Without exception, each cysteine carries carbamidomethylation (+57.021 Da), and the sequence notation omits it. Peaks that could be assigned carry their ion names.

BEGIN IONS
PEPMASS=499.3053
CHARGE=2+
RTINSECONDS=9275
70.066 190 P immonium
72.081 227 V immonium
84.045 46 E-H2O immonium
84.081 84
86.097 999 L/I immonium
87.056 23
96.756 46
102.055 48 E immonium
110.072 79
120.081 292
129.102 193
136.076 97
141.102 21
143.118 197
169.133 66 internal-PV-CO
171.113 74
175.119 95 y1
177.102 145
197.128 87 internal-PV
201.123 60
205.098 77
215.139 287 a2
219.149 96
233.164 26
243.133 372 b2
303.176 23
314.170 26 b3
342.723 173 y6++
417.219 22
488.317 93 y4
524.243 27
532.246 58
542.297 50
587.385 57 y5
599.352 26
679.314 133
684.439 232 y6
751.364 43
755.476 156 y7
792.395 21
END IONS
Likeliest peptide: IEAPVVITR - 0.99
Modified residues: none | Precursor mass error: -0.7 ppm | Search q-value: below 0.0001 | Protein: Urocanate hydratase (TRIADDRAFT_36098, B3S0X0) | Position in protein: 536-544 | Order not fixed by the main ion series: I1-E2, V6-T8

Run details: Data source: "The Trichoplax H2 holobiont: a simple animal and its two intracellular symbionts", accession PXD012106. Sample origin: Trichoplax sp. H2. Sample conditions: material: whole animals. The protease here was trypsin. MS/MS on Q Exactive, fragmentation by HCD.